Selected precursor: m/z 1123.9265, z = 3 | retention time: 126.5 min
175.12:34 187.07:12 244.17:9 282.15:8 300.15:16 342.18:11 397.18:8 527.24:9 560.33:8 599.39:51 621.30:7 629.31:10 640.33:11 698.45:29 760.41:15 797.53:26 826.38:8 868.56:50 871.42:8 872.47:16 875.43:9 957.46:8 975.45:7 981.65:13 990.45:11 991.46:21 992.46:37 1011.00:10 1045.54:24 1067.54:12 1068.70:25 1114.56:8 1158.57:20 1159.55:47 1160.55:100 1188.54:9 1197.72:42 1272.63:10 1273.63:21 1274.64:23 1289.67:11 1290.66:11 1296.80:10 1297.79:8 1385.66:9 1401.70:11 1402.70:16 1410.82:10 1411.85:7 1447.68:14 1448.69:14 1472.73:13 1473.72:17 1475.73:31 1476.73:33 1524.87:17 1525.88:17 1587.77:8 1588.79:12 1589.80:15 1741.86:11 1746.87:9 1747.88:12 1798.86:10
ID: MKPPFPAGAGLYGC[Carbamidomethyl]PTTVNNVESIAVVPTILR 0.90
Mods: carbamidomethylation on C14
Formula: C152H245N39O43S2
Error: -1.4 ppm
Cleavages seen: 10 of 31
Species: Ruegeria pomeroyi
Precursor neutral mass: 3368.758 Da
Order not fixed by the main ion series: M1-C14, P15-V18, N20-V21, E22-S23, P28-L31
Peak annotations:
175.12 34 y1
187.07 12 ?
244.17 9 ?
282.15 8 internal PTT-H2O
300.15 16 internal PTT
342.18 11 internal PPF
397.18 8 ?
527.24 9 ?
560.33 8 ?
599.39 51 y5
621.30 7 ?
629.31 10 ?
640.33 11 ?
698.45 29 y6
760.41 15 ?
797.53 26 y7
826.38 8 ?
868.56 50 y8
871.42 8 ?
872.47 16 ?
875.43 9 ?
957.46 8 ?
975.45 7 ?
981.65 13 y9
990.45 11 ?
991.46 21 ?
992.46 37 ?
1011.00 10 ?
1045.54 24 ?
1067.54 12 ?
1068.70 25 ?
1114.56 8 ?
1158.57 20 ?
1159.55 47 ?
1160.55 100 ?
1188.54 9 ?
1197.72 42 y11
1272.63 10 ?
1273.63 21 ?
1274.64 23 ?
1289.67 11 ?
1290.66 11 ?
1296.80 10 ?
1297.79 8 ?
1385.66 9 ?
1401.70 11 ?
1402.70 16 ?
1410.82 10 y13
1411.85 7 ?
1447.68 14 b14
1448.69 14 b14 13C
1472.73 13 ?
1473.72 17 ?
1475.73 31 ?
1476.73 33 b29-NH3 2+
1524.87 17 y14
1525.88 17 y14 13C
1587.77 8 ?
1588.79 12 ?
1589.80 15 b31-NH3 2+
1741.86 11 ?
1746.87 9 ?
1747.88 12 ?
1798.86 10 ?

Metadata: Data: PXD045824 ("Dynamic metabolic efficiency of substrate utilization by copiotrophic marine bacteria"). Species listed for the study: Alteromonas macleodii and Ruegeria pomeroyi DSS-3. Recorded for this sample: strain: DSS-3; material: cells; medium: glucose + acetate. For digestion, trypsin was used. MS instrument: Orbitrap Fusion.